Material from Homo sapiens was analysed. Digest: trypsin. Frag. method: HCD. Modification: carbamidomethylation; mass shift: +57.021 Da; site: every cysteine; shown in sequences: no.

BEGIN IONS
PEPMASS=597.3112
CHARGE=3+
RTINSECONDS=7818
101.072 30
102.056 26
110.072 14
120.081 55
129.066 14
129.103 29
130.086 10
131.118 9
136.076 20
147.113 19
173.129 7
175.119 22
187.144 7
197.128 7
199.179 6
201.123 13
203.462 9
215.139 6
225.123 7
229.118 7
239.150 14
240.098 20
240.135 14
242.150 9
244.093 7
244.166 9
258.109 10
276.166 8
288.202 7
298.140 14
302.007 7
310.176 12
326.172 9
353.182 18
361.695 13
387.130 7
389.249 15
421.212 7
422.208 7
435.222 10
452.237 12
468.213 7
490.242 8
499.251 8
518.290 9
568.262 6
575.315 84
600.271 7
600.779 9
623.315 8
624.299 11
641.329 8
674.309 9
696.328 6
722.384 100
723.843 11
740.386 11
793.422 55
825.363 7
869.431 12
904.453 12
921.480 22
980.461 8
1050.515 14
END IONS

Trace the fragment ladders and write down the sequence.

Precursor m/z 597.3112 at 3+ works out to 1788.912 Da neutral mass.

y series | from C-terminus | start H2O + H+ (19.018):
y1 175.119: +156.101 = R
y2 276.166: +101.047 = T
y3 389.249: +113.083 = L/I
y4 518.290: +129.041 = E
y5 575.315: +57.025 = G
y6 722.384: +147.069 = F
y7 793.422: +71.038 = A
y8 921.480: +128.058 = Q
y9 1050.515: +129.035 = E
From the last y ion up to MH+: 739.40 = an unassigned stretch

Take a proton (1.007) as the start and read the b series from the N-terminus:
b 641.329: +640.322 = an unassigned stretch
b 740.386: +99.057 = V
b 869.431: +129.045 = E

These steps get as far as [640.322]VEQAFGELTR, leaving the gaps open. L is written for L/I.

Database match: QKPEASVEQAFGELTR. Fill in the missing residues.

QKPEAS weighs 640.318, for the gap of 640.322.
Its calculated mass is 1788.901 Da, and the precursor gives 1788.912.

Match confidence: secure, 99%
Ion assignments: y1 175.119, y2 276.166, y3 389.249, y4 518.290, y5 575.315, y6 722.384, y6^2 361.695, y7 793.422, y8 921.480, y9 1050.515, b6 641.329, b7 740.386, b8 869.431, b8^2 435.222, b9^2 499.251, y6-17^2 353.182, y8-17 904.453, y8-18^2 452.237, b2-18 239.150, b2-17 240.135, b6-18 623.315, b6-17 624.299, b9-17 980.461, b9-18^2 490.242, a1 101.072, int LT-28 187.144, int LT-18 197.128, int VE-28 201.123, int LT 215.139, int VE 229.118, int EQ-18 240.098, int EQ 258.109, int PEA 298.140, imm(E) 102.056, imm(F) 120.081